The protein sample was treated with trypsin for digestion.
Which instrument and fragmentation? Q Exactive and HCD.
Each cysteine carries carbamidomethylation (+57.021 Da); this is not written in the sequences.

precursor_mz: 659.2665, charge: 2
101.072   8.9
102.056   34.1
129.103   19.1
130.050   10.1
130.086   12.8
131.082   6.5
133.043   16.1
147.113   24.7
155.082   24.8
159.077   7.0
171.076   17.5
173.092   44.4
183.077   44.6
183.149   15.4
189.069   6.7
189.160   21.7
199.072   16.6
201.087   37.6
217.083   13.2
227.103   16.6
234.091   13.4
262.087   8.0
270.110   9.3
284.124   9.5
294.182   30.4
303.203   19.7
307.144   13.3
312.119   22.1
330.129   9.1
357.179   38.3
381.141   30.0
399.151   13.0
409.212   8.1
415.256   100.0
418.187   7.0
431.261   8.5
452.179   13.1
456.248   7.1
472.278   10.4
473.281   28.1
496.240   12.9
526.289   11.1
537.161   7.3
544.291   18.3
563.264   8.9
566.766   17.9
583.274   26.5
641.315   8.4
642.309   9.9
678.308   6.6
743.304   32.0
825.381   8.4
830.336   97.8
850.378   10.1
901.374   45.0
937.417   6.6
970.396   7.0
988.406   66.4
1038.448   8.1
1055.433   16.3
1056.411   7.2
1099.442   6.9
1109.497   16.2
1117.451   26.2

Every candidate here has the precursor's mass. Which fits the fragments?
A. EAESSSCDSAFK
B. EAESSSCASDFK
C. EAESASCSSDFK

Option: C; peptide: EAESASCSSDFK. Matched ions (b and y): 7 for A, 9 for B and 12 for C.

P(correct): 99%
Peaks accounted for: 147.113 -> y1, 294.182 -> y2, 409.212 -> y3, 496.240 -> y4, 583.274 -> y5, 743.304 -> y6, 830.336 -> y7, 901.374 -> y8, 988.406 -> y9, 1117.451 -> y10, 201.087 -> b2, 330.129 -> b3, 129.103 -> y1-H2O, 130.086 -> y1-NH3, 970.396 -> y9-H2O, 1099.442 -> y10-H2O, 183.077 -> b2-H2O, 312.119 -> b3-H2O, 399.151 -> b4-H2O, 102.056 -> a1, 173.092 -> a2, 131.082 -> int SA-CO, 159.077 -> int SA, 199.072 -> int ES-H2O, 217.083 -> int ES, 133.043 -> imm(C(cam))